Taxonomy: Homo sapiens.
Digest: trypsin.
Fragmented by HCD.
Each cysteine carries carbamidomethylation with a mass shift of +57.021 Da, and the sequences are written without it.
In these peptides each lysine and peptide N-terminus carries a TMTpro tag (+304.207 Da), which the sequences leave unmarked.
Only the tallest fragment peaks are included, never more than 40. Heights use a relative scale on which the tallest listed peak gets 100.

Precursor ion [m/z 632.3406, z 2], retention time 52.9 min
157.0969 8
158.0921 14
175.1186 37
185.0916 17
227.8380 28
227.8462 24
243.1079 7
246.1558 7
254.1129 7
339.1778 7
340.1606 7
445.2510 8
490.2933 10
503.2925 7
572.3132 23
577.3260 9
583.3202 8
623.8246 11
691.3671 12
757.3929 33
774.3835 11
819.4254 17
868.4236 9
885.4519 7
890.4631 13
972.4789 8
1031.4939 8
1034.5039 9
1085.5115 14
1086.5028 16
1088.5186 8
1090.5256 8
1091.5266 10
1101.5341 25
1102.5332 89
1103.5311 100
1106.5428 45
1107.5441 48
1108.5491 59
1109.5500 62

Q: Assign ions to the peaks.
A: 175.1186 (y(1)); 246.1558 (y(2)); 445.2510 (y(4)); 774.3835 (y(7)); 490.2933 (b(2)); 577.3260 (b(3)); 691.3671 (b(4)); 819.4254 (b(5)); 890.4631 (b(6)); 158.0921 (y(1)-NH3); 623.8246 (parent-NH3^2)

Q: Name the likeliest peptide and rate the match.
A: GQSNQAQAR
Confidence in the match: 0.99

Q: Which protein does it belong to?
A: Insulin-like growth factor 2 mRNA-binding protein 1 (IGF2BP1, Q9NZI8), residues 567 to 575.

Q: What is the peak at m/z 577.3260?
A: The peak at m/z 577.3260 is b(3): the first 3 residues (GQS), charge 1+.

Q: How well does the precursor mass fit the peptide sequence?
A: Theoretical m/z = 632.3399, thus error = +1.1 ppm.